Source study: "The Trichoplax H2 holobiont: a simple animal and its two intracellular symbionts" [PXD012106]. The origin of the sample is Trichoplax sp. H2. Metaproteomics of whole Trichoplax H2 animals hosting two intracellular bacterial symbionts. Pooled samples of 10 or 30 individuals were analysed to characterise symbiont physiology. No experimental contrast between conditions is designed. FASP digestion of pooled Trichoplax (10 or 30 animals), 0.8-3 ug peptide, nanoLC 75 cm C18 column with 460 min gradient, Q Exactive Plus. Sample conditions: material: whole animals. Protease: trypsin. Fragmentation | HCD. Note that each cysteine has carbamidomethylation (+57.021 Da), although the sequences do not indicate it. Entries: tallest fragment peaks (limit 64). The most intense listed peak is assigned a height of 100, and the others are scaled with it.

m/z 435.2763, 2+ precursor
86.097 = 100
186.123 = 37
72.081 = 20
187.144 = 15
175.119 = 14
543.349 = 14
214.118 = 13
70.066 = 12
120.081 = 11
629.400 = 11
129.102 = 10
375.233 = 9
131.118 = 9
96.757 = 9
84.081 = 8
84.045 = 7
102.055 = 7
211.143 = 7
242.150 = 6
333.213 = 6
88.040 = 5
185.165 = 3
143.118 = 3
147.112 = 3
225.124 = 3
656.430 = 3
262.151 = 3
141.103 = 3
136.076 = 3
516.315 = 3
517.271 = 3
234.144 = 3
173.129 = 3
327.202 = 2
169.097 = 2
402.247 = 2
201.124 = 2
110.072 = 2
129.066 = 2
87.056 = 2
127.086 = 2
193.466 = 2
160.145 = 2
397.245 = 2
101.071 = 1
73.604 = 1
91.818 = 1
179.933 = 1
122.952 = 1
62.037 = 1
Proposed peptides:
#1 NVIPLVSK 0.98
Modified residues: none | Monoisotopic mass: 868.5382 Da | Cleavages seen: 5 of 7 | Protein match: AB hydrolase-1 domain-containing protein (TRIADDRAFT_64295, B3S950)
Annotated peaks:
* 70.066 = P immonium
* 72.081 = V immonium
* 84.081 = K-NH3 immonium
* 86.097 = L/I immonium
* 87.056 = a1
* 129.102 = y1-H2O
* 147.112 = y1
* 186.123 = a2
* 211.143 = int. IP
* 214.118 = b2
* 234.144 = y2
* 327.202 = b3
* 333.213 = y3
* 397.245 = int. PLVS
* 543.349 = y5
* 656.430 = y6